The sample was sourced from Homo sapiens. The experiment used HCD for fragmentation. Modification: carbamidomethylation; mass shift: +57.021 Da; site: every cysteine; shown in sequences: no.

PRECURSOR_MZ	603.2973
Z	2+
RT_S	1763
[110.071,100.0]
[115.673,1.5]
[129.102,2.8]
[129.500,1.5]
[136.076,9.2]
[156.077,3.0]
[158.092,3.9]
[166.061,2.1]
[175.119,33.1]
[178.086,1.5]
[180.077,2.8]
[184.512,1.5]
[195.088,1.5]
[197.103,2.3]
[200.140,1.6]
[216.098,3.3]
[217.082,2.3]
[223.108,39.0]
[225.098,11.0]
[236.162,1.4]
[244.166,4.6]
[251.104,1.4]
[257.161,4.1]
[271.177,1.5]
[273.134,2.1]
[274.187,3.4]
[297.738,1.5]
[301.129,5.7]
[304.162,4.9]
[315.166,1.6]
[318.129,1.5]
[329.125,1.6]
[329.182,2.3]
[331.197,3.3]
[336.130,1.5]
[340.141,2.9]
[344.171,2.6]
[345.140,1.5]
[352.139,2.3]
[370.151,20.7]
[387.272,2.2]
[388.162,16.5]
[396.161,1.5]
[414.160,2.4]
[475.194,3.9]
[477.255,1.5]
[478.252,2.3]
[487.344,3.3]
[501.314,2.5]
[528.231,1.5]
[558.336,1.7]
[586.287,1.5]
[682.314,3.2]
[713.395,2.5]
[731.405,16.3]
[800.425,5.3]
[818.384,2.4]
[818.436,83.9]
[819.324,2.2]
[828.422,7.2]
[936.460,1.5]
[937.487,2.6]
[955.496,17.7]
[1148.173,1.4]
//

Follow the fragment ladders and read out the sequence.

The precursor ion (m/z 603.2973, charge 2+) has a neutral mass of 1204.580 Da.

y series | from C-terminus | start H2O + H+ (19.018):
y1 175.119: +156.101 = R
y2 274.187: +99.068 = V
y3 387.272: +113.085 = L/I
y4 501.314: +114.042 = N
y6 731.405: +230.091 = a gap that fits E + T, or M + V (order open)
y7 818.436: +87.031 = S
y8 955.496: +137.060 = H
Delta (MH+ - last y): 250.09 = a gap that fits S + Y (order open)

In the b series, reading runs from the N-terminus and begins at a proton (1.007):
b2 251.104: +250.097 = a gap that fits S + Y (order open)
b3 388.162: +137.058 = H
b4 475.194: +87.032 = S
b 819.324: +344.130 = an unassigned stretch
Remaining mass between the last b ion and MH+ - H2O: 368.25 = an unassigned stretch

Partial sequence: [250.097 Da]HS[230.091 Da]NLVR. Each L may be isoleucine.

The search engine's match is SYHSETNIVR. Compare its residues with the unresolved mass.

250.097 Da is SY, whose residues add up to 250.095.
230.091 Da is ET, whose residues add up to 230.090.
Whole peptide: calculated 1204.584 Da, measured 1204.580.

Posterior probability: 0.99
Assignments:
immonium H 110.071
immonium Y 136.076
y1-NH3 158.092
y1 175.119
int HS-CO 197.103
int TN 216.098
int SE 217.082
a2 223.108
int HS 225.098
b2 251.104
y2-NH3 257.161
int YH-CO 273.134
y2 274.187
int YH 301.129
int SET 318.129
int TNI 329.182
int ETN 345.140
b3-H2O 370.151
y3 387.272
b3 388.162
b4 475.194
y8++ 478.252
y4 501.314
y6-H2O 713.395
y6 731.405
y7-H2O 800.425
y7 818.436
b7 819.324
y8-H2O 937.487
y8 955.496